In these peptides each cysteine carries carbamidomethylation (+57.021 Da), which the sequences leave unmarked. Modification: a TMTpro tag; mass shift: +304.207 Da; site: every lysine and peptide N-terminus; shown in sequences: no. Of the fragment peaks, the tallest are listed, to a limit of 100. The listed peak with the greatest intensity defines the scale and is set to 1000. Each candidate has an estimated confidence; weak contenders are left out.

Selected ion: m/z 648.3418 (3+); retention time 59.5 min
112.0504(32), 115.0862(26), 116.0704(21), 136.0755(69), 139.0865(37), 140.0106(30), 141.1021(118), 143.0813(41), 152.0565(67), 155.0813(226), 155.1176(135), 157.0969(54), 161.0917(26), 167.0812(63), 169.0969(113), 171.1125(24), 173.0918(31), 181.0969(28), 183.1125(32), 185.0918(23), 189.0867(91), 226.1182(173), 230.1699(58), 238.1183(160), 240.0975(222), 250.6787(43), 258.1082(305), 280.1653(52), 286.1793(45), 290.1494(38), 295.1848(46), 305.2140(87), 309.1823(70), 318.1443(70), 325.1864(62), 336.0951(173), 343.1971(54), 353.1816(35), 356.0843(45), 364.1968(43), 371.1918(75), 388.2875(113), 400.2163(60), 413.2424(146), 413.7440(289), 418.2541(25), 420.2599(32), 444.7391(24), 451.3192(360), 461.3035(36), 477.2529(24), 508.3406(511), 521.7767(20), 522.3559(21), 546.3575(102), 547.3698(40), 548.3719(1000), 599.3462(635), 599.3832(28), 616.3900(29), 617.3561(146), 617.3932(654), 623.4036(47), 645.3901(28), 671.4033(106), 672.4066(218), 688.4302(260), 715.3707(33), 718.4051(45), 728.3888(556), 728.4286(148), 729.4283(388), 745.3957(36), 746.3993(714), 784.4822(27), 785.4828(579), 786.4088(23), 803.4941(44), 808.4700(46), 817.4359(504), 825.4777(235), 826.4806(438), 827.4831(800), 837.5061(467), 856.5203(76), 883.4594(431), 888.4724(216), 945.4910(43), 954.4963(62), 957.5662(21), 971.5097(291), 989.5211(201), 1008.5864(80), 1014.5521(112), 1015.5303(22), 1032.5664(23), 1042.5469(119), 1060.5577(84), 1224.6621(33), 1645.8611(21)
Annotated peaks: 451.3192 (y1 +K); 548.3719 (y2 +P); 715.3707 (y3 +S[Phospho]); 786.4088 (y4 +A); 883.4594 (y5 +P); 954.4963 (y6 +A); 617.3561 (b3 +NPT); 746.3993 (b4 +E); 817.4359 (b5 +A); 888.4724 (b6 +A); 989.5211 (b7 +T); 1060.5577 (b8 +A); 617.3932 (y3-98); 688.4302 (y4-98); 785.4828 (y5-98); 856.5203 (y6-98); 957.5662 (y7-98); 599.3462 (b3-18); 728.3888 (b4-18); 971.5097 (b7-18); 1042.5469 (b8-18); 718.4051 (a4); 1032.5664 (a8); 115.0862 (internal-AA-28); 141.1021 (internal-AP-28); 143.0813 (internal-AA); 155.0813 (internal-AT-18); 169.0969 (internal-AP); 173.0918 (internal-AT); 336.0951 (internal-PAS[Phospho]); 305.2140 (tag ion)
Rank 1: NPTEAATAPAS[Phospho]PK (99%)
Mods: phosphorylation on S11
Elemental formula: C69[13C]14H138N17[15N]4O29P
Calculated monoisotopic mass: 1942.0058 Da
Explained intensity: 52%
Bond coverage: 10 of 12
Source protein: Neural cell adhesion molecule 1 (Ncam1, A0A8I6ACD2)
Residues: 996-1008
Taxon: Rattus norvegicus
Neutral mass: 1942.004 Da

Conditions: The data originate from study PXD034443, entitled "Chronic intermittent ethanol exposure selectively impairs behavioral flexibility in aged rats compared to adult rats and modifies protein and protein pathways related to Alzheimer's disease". Sample species: Rattus norvegicus. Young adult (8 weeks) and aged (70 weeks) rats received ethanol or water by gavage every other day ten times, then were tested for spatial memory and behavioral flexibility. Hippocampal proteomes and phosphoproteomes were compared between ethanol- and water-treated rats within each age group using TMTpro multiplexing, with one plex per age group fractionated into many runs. Sample details: material: hippocampus; time: young adult (8 weeks old at start); extract: phosphopeptide enrichment; tmt mix: ethanol gavage and water gavage rats; fraction: 10. Digestion: trypsin. Tandem mass spectra were obtained on Q Exactive HF.